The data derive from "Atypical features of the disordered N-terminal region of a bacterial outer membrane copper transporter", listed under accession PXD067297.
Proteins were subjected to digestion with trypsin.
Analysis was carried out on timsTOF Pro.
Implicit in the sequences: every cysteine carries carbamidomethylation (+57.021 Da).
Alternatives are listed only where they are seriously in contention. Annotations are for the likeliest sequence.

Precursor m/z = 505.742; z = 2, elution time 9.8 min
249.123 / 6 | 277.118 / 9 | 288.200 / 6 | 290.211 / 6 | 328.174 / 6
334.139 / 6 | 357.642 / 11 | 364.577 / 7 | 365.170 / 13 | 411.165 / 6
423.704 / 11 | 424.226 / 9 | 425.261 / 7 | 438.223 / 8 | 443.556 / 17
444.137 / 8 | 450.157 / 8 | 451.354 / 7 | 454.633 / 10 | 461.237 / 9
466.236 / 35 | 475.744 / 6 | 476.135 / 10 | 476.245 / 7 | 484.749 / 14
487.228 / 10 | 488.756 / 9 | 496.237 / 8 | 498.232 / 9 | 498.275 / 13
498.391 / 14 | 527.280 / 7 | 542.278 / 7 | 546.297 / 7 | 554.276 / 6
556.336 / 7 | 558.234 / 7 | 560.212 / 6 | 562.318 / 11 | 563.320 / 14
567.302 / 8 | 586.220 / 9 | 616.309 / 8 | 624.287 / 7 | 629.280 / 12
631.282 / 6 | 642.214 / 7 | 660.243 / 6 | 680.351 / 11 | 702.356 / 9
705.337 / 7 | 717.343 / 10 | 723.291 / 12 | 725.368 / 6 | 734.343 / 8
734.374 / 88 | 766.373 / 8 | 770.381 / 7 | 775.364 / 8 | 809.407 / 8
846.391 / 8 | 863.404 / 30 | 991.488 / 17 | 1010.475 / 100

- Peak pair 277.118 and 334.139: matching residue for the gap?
  Delta = 57.021; match: glycine (G) (residue mass 57.021).

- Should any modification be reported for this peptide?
  The answer is no.

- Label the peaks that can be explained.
  288.200 -> y2 +LR | 425.261 -> y3 +H | 562.318 -> y4 +H | 734.374 -> y6 +GD | 863.404 -> y7 +E | 277.118 -> b2 +FE | 334.139 -> b3 +G | 586.220 -> b5 +DH | 723.291 -> b6 +H | 717.343 -> y6-NH3 | 846.391 -> y7-NH3 | 423.704 -> y7-NH3 2+ | 249.123 -> a2 | 1010.475 -> p

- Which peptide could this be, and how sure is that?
  1) FEGDHHLR | 0.99

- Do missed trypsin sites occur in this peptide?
  There are none.

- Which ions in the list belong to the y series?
  y2, y3, y4, y6 and y7.

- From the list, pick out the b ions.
  b2, b3, b5 and b6.

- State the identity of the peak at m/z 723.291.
  Peak m/z 723.291 -> b6: the first 6 residues (FEGDHH), charge 1+.